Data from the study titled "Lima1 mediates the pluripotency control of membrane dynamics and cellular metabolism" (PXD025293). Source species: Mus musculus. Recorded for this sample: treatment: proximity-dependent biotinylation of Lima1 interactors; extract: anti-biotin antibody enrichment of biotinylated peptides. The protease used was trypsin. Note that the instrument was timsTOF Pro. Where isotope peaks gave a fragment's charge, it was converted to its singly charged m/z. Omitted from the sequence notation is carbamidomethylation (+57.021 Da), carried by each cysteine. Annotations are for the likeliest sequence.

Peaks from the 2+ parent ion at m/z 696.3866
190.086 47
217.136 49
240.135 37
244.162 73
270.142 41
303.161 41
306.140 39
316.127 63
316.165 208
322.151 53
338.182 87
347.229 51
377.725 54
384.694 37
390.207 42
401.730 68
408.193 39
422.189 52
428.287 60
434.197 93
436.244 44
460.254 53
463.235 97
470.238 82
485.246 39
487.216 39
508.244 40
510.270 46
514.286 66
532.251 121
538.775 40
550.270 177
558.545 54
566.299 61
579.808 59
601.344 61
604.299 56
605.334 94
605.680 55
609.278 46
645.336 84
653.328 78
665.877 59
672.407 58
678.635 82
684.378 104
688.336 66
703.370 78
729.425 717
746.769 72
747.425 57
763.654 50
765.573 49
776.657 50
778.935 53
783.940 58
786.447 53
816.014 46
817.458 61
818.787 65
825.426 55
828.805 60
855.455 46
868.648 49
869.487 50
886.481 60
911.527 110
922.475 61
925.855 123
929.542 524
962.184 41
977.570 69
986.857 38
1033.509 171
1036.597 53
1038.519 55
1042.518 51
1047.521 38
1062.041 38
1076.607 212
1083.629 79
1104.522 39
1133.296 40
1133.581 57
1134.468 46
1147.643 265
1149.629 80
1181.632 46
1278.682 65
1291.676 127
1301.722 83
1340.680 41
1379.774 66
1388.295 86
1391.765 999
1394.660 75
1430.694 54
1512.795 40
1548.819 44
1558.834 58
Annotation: 672.41 (y6), 729.43 (y7 +G), 929.54 (y9 +SL), 1076.61 (y10 +F), 1147.64 (y11 +A), 316.17 (b3 +PFA), 463.24 (b4 +F), 550.27 (b5 +S), 1033.51 (b10), 911.53 (y9-H2O), 532.25 (b5-H2O), 645.34 (b6-H2O), 217.14 (a2), 1391.77 (precursor)
Peptide: PFAFSLGQGQVIK (0.99)
Mods: none
Cleavages seen: 7 of 12
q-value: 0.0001
Protein match: Peptidyl-prolyl cis-trans isomerase FKBP5 (Fkbp5, Q64378)
Position in protein: 76-88
Species: Mus musculus
Observed mass: 1390.759 Da